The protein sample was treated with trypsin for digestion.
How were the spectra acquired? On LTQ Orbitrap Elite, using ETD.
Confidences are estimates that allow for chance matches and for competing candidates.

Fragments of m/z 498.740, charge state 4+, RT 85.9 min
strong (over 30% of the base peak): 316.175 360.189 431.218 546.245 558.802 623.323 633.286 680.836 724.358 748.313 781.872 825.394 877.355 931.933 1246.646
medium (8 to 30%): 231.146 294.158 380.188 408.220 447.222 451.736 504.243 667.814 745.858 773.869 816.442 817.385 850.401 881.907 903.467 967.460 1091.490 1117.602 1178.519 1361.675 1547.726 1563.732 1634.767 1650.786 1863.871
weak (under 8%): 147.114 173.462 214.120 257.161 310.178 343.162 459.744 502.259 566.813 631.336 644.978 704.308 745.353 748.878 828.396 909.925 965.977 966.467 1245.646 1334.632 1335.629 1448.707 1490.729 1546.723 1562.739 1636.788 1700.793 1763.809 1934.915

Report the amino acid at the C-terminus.
Lysine (K).

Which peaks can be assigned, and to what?
147.11 (y1 +K), 310.18 (y2 +Y), 294.16 (z2 +YK), 431.22 (z3 +H), 546.25 (z4 +D), 408.22 (z6(2+) +RL), 451.74 (z7(2+) +S), 502.26 (z8(2+) +T), 558.80 (z9(2+) +L), 1245.65 (z10 +E), 623.32 (z10(2+)), 680.84 (z11(2+) +D), 745.35 (z12(2+) +E), 1546.72 (z13 +G), 773.87 (z13(2+)), 817.39 (z14(2+) +S), 881.91 (z15(2+) +E), 231.15 (c2 +NV), 360.19 (c3 +E), 447.22 (c4 +S), 504.24 (c5 +G), 633.29 (c6 +E), 748.31 (c7 +D), 877.36 (c8 +E), 1091.49 (c10 +LT), 1178.52 (c11 +S), 1334.63 (c12 +R), 667.81 (c12(2+)), 724.36 (c13(2+) +L), 1562.74 (c14 +D), 781.87 (c14(2+)), 850.40 (c15(2+) +H), 931.93 (c16(2+) +Y), 816.44 (z6+1), 903.47 (z7+1), 1117.60 (z9+1), 1246.65 (z10+1), 1361.68 (z11+1), 1634.77 (z14+1), 1763.81 (z15+1), 745.86 (z12(2+) M+1), 1335.63 (c12 M+1), 1547.73 (z13 M+1), 1563.73 (c14 M+1)

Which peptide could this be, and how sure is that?
#1 NVESGEDELTSRLDHYK - very high

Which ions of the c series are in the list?
c2, c3, c4, c5, c6, c7, c8, c10, c11, c12, c13, c14, c15 and c16.

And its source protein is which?
Serine/threonine-protein phosphatase PGAM5, mitochondrial (Pgam5, Q8BX10), residues 76 to 92.

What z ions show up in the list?
z2, z3, z4, z6, z7, z8, z9, z10, z11, z12, z13, z14 and z15.